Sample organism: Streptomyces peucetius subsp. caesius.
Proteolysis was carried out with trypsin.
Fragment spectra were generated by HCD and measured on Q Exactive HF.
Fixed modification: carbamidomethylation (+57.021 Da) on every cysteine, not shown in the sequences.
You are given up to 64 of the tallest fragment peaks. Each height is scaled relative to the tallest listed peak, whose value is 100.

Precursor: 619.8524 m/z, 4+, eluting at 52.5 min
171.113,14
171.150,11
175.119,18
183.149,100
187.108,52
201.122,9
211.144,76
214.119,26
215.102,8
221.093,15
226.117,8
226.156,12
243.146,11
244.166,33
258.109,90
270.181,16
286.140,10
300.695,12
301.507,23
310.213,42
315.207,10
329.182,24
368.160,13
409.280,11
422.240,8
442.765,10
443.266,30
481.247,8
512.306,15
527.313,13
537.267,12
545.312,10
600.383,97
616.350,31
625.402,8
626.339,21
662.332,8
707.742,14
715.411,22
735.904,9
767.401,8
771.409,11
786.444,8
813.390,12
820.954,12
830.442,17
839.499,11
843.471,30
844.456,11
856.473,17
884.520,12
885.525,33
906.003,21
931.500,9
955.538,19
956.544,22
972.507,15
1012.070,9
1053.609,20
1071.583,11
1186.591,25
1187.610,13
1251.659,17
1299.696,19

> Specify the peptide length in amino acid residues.
Residues: 24.

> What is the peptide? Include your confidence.
#1 AADVPIVVAVNKIDVEGADPTKVR (prob. 99%)

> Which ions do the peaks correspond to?
| m/z | ion |
|---|---|
| 175.119 | y1 +R |
| 600.383 | y5 |
| 300.695 | y5++ |
| 715.411 | y6 +D |
| 786.444 | y7 +A |
| 843.471 | y8 +G |
| 422.240 | y8++ |
| 972.507 | y9 +E |
| 1071.583 | y10 +V |
| 1186.591 | y11 +D |
| 1299.696 | y12 +I |
| 771.409 | y14++ +NK |
| 820.954 | y15++ +V |
| 856.473 | y16++ +A |
| 906.003 | y17++ +V |
| 955.538 | y18++ +V |
| 1012.070 | y19++ +I |
| 258.109 | b3 +AAD |
| 270.181 | internal VVA |
| 286.140 | internal ADV |
| 310.213 | internal VPI |
| 409.280 | internal VPIV |
Likely interfering peptide: YGFIKPPAGVDVAMVAPK (3+), giving b2 221.093, y2 244.166, b3 368.160, b4 481.247, y5 545.312, y6 616.350, y8 830.442, b9 931.500